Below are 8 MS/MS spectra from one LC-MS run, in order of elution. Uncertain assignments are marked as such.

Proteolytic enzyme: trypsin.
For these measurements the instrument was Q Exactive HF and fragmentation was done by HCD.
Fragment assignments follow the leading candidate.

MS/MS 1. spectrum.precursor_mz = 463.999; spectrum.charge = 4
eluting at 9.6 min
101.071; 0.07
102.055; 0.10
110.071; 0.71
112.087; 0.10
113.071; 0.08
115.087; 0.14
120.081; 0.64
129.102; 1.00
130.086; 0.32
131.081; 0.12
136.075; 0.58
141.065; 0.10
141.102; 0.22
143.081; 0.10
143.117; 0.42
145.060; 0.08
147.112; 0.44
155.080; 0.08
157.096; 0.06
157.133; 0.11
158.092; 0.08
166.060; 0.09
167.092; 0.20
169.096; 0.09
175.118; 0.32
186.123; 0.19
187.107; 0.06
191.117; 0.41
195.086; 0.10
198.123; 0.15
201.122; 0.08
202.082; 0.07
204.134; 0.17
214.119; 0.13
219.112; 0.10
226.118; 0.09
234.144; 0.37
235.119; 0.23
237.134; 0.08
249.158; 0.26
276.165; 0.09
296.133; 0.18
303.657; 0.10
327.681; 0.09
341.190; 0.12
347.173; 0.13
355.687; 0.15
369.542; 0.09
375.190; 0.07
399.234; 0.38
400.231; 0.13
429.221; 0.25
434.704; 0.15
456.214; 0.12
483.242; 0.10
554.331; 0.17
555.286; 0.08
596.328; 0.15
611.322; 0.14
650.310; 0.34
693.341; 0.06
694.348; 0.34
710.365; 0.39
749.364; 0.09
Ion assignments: Imm-H 110.071, y1-H2O 129.102, y1-NH3 130.086, y1 147.112, y2-H2O 186.123, y2-NH3 187.107, y2 204.134, y3 341.190, y7++ 375.190, y4 456.214, y5 555.286, y7 749.364
Proposed peptide: TKPH[Carbamidomethyl]VNVGTIGHVDHGK
Certainty: very weak
Other contenders: [Carbamidomethyl]-TKPHVNVGTIGHVDHGK, very weak; TKPHVNVGTIGH[Carbamidomethyl]VDHGK, very weak

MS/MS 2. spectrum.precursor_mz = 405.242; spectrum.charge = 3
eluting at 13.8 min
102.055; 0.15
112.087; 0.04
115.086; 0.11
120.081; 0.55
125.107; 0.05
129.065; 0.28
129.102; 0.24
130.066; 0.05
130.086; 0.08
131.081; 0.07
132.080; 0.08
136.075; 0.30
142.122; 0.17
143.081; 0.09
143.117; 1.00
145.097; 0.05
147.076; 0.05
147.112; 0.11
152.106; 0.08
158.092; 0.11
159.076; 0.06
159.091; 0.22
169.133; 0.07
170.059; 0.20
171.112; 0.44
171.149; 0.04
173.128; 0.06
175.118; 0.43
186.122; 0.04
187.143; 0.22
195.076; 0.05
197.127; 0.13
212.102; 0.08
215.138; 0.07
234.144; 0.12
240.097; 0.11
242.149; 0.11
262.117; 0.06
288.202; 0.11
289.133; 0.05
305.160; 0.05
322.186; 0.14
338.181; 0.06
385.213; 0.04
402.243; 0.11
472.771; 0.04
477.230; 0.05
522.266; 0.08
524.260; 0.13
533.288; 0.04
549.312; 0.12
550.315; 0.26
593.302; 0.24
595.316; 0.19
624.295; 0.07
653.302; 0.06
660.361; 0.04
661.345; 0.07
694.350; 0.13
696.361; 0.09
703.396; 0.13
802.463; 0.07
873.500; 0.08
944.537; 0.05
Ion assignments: Imm-E 102.055, y1-H2O 129.102, y1-NH3 130.086, a2 143.117, y1 147.112, b2 171.112, int. VAA 242.149, y8++ 472.771, y5 703.396, y6 802.463, y7 873.500, y8 944.537
Proposed peptide: AVVAAVE[Carbamidomethyl]ELKK
Certainty: very weak
Other contenders: AVVAAVEE[Carbamidomethyl]LKK, very weak; AVVAAVEELK[Carbamidomethyl]K, very weak

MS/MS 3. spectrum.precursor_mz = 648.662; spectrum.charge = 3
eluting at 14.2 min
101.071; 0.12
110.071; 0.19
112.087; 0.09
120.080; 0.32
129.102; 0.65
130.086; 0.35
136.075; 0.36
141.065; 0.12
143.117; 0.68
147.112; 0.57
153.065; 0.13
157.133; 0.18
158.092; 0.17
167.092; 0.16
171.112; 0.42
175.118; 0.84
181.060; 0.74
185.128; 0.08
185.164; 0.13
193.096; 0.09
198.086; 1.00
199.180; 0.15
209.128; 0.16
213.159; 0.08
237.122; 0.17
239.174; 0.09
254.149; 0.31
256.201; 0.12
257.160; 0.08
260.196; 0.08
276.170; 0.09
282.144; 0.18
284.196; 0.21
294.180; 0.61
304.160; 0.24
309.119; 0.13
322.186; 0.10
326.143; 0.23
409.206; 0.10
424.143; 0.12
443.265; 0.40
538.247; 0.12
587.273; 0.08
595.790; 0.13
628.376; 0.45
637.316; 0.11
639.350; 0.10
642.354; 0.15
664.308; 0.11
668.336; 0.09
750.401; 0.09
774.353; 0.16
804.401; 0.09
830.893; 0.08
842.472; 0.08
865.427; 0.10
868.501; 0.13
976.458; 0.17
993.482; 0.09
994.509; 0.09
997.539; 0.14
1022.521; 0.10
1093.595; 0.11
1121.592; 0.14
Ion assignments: Imm-Q 101.071, Imm-H 110.071, y1-H2O 129.102, y1-NH3 130.086, Imm-Y 136.075, a2 143.117, y1 147.112, b2 171.112, a3 256.201, y2 260.196, b3 284.196, y12++ 664.308, y14++ 774.353, y7 804.401, y15++ 830.893
Proposed peptide: VAIIGYGSQGH[Carbamidomethyl]AQAC[Carbamidomethyl]NLK
Certainty: very weak

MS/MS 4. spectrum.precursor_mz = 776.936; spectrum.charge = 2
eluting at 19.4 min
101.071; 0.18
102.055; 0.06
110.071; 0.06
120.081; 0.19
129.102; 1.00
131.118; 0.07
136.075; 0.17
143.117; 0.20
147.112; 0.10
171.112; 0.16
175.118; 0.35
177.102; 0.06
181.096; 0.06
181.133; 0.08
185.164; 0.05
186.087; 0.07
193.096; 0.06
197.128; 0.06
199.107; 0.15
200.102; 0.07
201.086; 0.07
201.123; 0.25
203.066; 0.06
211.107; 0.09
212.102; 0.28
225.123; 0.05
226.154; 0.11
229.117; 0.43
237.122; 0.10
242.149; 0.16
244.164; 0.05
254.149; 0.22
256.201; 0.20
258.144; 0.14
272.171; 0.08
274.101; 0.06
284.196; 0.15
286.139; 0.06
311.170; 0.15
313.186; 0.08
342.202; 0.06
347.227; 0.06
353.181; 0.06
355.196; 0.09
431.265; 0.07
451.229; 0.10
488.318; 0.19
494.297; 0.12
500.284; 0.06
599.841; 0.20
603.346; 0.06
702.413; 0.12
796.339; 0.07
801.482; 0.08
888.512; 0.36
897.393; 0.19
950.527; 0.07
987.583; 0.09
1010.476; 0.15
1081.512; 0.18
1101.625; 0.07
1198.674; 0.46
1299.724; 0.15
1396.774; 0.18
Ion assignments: a1 129.102, int. PT-CO 171.112, y1 175.118, int. PT-H2O 181.096, int. PT 199.107, int. TV 201.123, int. PN 212.102, a2 226.154, int. DL 229.117, b2 254.149, int. PNV 311.170, b3 355.196, y4 488.318, y9++ 494.297, y11++ 599.841, y5 603.346, y6 702.413, y7 801.482, y8 888.512, b9 950.527, y9 987.583, y10 1101.625, y11 1198.674, y12 1299.724, y13 1396.774
Proposed peptide: [Carbamidomethyl]-VPTPNVSVVDLTVR
Certainty: moderate

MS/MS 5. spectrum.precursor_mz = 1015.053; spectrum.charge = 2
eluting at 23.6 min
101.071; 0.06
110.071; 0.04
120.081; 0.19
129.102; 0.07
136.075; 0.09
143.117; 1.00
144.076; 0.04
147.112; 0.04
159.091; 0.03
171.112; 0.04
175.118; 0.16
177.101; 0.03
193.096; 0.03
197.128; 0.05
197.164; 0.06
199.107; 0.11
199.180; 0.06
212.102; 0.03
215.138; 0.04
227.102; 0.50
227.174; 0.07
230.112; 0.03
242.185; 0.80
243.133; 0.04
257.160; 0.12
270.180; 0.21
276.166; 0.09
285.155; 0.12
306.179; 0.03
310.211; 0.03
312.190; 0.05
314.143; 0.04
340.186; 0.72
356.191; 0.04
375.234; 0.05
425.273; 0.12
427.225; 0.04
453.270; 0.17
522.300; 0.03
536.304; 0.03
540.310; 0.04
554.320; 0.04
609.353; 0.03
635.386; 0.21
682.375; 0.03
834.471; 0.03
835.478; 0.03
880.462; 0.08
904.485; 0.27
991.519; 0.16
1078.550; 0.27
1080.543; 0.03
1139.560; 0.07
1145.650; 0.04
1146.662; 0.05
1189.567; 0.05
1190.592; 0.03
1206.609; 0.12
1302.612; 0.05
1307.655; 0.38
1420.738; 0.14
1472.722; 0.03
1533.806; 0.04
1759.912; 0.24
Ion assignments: Imm-Q 101.071, Imm-F 120.081, a1 143.117, b1 171.112, y1 175.118, int. VP 197.128, int. PE-CO 199.107, int. LI-CO 199.180, int. TQ-H2O 212.102, int. IT 215.138, int. PE 227.102, int. LI 227.174, int. TQ 230.112, a2 242.185, int. EL 243.133, b2 270.180, y2 276.166, int. PEL 340.186, y3 375.234, int. PELI 453.270, y4 522.300, int. PELIT 554.320, b5 609.353, y5 635.386, int. PELITQ 682.375, y16++ 880.462, y8 904.485, y9 991.519, y10 1078.550, y11 1206.609, y12 1307.655, y13 1420.738, y16 1759.912
Proposed peptide: [Carbamidomethyl]-IVPELITQSSPGDLFVTR
Certainty: strong
Modifications: carbamidomethylation on the N-terminus; Monoisotopic mass: 2028.0892 Da; Order not fixed by the main ion series: P3-L5, P11-D13

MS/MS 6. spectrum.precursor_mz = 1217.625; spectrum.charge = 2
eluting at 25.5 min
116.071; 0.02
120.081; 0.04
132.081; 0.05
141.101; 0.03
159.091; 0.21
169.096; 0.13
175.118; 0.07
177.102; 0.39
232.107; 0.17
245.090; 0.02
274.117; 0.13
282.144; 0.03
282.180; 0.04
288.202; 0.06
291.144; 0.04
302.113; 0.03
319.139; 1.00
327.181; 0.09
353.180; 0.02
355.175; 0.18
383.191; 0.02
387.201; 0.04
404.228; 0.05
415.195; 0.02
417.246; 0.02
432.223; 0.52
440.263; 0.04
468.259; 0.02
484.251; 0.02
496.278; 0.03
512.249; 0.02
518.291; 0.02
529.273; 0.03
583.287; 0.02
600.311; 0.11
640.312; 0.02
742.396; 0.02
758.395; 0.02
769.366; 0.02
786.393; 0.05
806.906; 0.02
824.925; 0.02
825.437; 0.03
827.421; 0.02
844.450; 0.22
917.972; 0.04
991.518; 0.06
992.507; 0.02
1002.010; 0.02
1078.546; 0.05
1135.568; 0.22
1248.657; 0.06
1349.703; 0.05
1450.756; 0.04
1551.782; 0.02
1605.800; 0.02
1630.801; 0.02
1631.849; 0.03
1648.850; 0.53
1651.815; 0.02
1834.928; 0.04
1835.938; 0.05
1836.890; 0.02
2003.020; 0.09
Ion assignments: Imm-F 120.081, int. PA-CO 141.101, Imm-W 159.091, int. PA 169.096, y1 175.118, a1 177.102, int. LPA 282.180, y2 288.202, a2 291.144, b2-NH3 302.113, b2 319.139, int. PAW 355.175, a3 404.228, b3-NH3 415.195, y3 417.246, b3 432.223, int. LPAW 468.259, b4-NH3 512.249, y4 518.291, b4 529.273, b5-NH3 583.287, b5 600.311, a6 758.395, b6-NH3 769.366, b6 786.393, y15++ 824.925, y7-NH3 827.421, y7 844.450, y16++ 917.972, y8 991.518, y18++ 1002.010, y9 1078.546, y10 1135.568, y11 1248.657, y12 1349.703, y13 1450.756, y14 1551.782, y15 1648.850, y16 1834.928, y16 isotope 1835.938, y18 2003.020
Proposed peptide: [Carbamidomethyl]-FNLPAWPTTTIGSFPQTTEIR
Certainty: weak

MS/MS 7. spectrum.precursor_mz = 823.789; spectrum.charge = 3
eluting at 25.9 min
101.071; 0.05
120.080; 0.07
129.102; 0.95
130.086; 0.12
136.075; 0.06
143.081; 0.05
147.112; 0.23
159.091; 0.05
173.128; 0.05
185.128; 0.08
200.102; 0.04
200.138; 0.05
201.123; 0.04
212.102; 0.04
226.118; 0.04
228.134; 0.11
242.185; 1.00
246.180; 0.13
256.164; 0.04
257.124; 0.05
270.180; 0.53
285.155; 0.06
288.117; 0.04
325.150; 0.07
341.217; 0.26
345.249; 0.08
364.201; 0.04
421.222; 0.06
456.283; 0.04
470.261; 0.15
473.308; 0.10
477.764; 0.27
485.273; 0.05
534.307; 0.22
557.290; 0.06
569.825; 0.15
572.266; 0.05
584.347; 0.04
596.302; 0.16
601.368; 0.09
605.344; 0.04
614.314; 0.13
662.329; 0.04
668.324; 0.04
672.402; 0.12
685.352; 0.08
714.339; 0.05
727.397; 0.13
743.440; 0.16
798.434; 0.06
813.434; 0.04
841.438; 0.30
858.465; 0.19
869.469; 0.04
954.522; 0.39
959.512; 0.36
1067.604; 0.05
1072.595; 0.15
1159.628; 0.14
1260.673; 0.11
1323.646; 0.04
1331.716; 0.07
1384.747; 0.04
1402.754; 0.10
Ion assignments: Imm-Q 101.071, a1 129.102, y1-NH3 130.086, int. AA 143.081, y1 147.112, y3++ 173.128, int. LA 185.128, int. AQ 200.102, int. LN-CO 200.138, int. SL 201.123, int. LN 228.134, a2 242.185, y2 246.180, int. IAA 256.164, int. QQ 257.124, b2 270.180, int. GLN 285.155, int. AES 288.117, b3 341.217, y3 345.249, y8-NH3++ 421.222, y4-NH3 456.283, b4 470.261, y4 473.308, b5 557.290, b6-H2O 596.302, y5 601.368, b6 614.314, y6 672.402, b7 727.397, y7 743.440, b8 841.438, y8 858.465, b9 954.522, y9 959.512, b10 1067.604, y10 1072.595, y11 1159.628, y12 1260.673, y13 1331.716, y14-H2O 1384.747, y14 1402.754
Proposed peptide: [Carbamidomethyl]-VLAESGLNIIAATSLTDAAQQVVK
Certainty: moderate

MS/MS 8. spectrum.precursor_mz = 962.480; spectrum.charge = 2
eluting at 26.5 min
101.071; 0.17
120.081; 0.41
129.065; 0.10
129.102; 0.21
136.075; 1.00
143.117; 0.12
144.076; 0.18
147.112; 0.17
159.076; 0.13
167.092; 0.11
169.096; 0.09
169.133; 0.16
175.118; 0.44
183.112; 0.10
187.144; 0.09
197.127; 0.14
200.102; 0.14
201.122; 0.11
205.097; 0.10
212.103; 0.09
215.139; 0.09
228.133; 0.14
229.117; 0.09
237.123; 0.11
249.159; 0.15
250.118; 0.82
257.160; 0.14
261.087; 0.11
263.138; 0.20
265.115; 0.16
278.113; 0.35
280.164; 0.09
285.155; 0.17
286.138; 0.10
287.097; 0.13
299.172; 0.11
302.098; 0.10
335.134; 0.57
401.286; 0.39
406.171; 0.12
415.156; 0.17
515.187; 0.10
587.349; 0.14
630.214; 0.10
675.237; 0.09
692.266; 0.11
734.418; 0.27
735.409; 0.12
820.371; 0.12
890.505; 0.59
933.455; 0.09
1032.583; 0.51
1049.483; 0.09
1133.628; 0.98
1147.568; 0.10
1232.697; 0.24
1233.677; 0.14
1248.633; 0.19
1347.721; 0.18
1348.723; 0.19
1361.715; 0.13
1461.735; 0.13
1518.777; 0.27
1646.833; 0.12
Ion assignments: int. GA-CO 101.071, Imm-F 120.081, int. GA 129.065, Imm-Y 136.075, y1 175.118, int. VT-H2O 183.112, int. AAG 200.102, int. VT 201.122, int. AGV 228.133, int. DL 229.117, a2 250.118, b2 278.113, int. GND 287.097, int. AAGV 299.172, b3 335.134, y3 401.286, b4 406.171, y5 587.349, b7-NH3 675.237, b7 692.266, y6 734.418, y8 890.505, y10 1032.583, y11 1133.628, y12 1232.697, y13 1347.721, y13 isotope 1348.723, y15 1518.777, y17 1646.833
Proposed peptide: [Carbamidomethyl]-GYGAGNDVTAAGVFADLLR
Certainty: moderate